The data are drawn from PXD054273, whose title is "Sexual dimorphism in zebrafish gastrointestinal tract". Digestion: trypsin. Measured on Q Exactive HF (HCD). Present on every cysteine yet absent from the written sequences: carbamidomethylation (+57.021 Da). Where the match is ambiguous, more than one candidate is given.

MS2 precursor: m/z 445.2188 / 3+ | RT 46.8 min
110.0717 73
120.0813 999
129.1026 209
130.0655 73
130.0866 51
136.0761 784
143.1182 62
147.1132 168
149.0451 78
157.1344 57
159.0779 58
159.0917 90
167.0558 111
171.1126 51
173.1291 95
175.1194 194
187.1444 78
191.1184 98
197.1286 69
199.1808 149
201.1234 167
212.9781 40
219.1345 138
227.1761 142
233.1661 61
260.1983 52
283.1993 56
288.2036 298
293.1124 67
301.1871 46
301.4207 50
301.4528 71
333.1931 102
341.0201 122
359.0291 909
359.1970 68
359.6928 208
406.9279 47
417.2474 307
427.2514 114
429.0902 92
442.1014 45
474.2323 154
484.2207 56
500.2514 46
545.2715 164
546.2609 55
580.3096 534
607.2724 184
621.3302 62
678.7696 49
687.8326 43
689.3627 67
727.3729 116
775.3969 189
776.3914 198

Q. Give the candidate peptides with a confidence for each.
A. DKAEYFYELR
Confidence: 0.98

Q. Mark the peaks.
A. 120.08 imm(F), 136.08 imm(Y), 175.12 y1, 288.20 y2, 417.25 y3, 580.31 y4, 607.27 b5, 727.37 y5